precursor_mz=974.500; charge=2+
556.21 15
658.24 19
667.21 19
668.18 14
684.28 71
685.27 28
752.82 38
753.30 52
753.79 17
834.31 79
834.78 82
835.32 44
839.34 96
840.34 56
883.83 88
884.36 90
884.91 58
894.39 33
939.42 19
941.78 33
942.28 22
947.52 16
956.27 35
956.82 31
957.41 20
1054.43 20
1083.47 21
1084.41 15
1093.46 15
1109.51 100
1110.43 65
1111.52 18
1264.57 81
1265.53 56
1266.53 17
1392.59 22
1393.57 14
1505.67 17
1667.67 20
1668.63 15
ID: WGVNVQPLSGAPANLYVY
Posterior probability: 0.90
Not ruled out: none
Mods: none
Cleavages seen: 5 of 17
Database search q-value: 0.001
Specificity: one end was not made by the enzyme
Residues the ladder does not order: W1-V5, P7-L8, S9-A11, P12-Y16, V17-Y18
What each peak is: 556.21 [b(5)] | 667.21 [b(6)-NH3] | 684.28 [b(6)] | 685.27 [b(6) isotope] | 753.30 [a(7)] | 839.34 [y(7)] | 840.34 [y(7) isotope] | 894.39 [b(8)] | 1054.43 [y(10)] | 1109.51 [b(11)] | 1110.43 [b(11) isotope] | 1264.57 [y(12)] | 1265.53 [y(12) isotope] | 1392.59 [y(13)] | 1393.57 [y(13) isotope] | 1667.67 [b(16)] | 1668.63 [b(16) isotope]

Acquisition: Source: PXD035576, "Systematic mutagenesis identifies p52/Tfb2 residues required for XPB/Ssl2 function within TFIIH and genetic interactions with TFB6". Origin (species): Saccharomyces cerevisiae. Experimental condition: material: Rad3-protein A immunoprecipitate (TFIIH) from whole-cell extract; medium: CSM minus leucine; extract: IgG pull-down, TEV elution, trypsin digest. Proteins were cut into peptides with trypsin. The mass spectrometer was Orbitrap Eclipse. Fragments were measured at unit resolution, so match them within 0.5 m/z.